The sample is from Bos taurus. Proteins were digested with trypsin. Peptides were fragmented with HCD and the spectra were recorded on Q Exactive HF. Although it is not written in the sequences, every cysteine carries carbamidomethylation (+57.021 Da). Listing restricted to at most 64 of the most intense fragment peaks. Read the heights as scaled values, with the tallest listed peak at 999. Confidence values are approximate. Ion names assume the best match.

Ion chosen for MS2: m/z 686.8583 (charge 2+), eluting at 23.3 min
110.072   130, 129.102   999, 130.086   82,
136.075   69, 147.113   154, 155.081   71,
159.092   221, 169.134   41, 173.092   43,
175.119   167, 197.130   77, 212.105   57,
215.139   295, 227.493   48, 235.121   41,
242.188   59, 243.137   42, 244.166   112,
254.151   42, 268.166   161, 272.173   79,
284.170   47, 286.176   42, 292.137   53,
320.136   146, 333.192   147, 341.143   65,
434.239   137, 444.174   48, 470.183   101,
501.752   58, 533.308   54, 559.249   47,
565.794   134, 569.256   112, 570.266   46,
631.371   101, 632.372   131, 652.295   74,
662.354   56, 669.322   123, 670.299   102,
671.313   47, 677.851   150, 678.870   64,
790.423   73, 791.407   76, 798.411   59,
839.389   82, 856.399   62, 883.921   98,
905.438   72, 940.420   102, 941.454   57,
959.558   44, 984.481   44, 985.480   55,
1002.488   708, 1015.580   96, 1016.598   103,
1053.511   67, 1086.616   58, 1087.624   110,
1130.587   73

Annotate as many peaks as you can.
{"147.11": "y1 +K", "333.19": "y2 +W", "434.24": "y3 +T", "533.31": "y4 +V", "662.35": "y5 +E", "791.41": "y6 +E", "905.44": "y7 +N", "1002.49": "y8 +P", "501.75": "y8²⁺", "1130.59": "y9 +K", "565.79": "y9²⁺", "243.14": "b2 +EL", "129.10": "y1-H2O", "130.09": "y1-NH3", "984.48": "y8-H2O", "985.48": "y8-NH3", "215.14": "a2", "677.85": "prec-H2O²⁺", "341.14": "internal-PNE", "569.26": "internal-PNEEV", "159.09": "immonium W"}

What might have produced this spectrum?
ELKPNEEVTWK
Estimated confidence: 99%

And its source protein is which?
NADH dehydrogenase [ubiquinone] 1 beta subcomplex subunit 1 (NDUFB1, Q02378), residues 47 to 57; it is shared, with other genes numbering 1.

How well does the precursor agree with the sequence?
m/z calculated: 686.8590. Resulting error: -1.0 ppm.

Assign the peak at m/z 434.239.
The ion at m/z 434.239 is y3, corresponding to the last 3 residues (TWK), charge 1+.